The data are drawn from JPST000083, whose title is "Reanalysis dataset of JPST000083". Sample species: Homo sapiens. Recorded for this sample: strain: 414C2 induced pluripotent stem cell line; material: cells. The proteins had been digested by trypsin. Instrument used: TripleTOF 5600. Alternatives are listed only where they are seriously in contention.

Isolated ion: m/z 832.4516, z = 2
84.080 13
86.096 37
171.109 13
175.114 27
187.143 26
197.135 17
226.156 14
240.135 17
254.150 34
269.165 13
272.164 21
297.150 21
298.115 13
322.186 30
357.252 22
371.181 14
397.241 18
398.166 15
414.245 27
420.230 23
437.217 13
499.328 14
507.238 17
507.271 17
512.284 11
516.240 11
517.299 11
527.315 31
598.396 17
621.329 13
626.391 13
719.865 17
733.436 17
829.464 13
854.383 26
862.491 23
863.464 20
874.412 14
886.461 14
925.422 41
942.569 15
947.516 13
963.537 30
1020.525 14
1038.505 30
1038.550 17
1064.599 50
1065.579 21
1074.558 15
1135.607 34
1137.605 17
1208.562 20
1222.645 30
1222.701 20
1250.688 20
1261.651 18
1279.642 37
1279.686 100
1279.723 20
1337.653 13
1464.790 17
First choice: KADVIVLAGTVC[+57.0215]DFR (prob. 90%)
PTMs: carbamidomethylation on C12
Formula: C73H122N20O22S
Calculated mass: 1662.8763 Da
Precursor error: +7.4 ppm
Cleavages seen: 6 of 14
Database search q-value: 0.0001
Protein: 2-hydroxyacyl-CoA lyase 2 (ILVBL, A1L0T0)
Location: 343-357
Organism: Homo sapiens
Order not shown by the fragments: K1-I5, G9-C12, F14-R15
Ions assigned: y2 322.186, y3 437.217, y7 854.383, y8 925.422, y9 1038.505, b5 527.315, b6 626.391, b3-H2O 297.150, b8-NH3(2+) 397.241, a5 499.328, a6 598.396, K-NH3 immonium 84.080, L/I immonium 86.096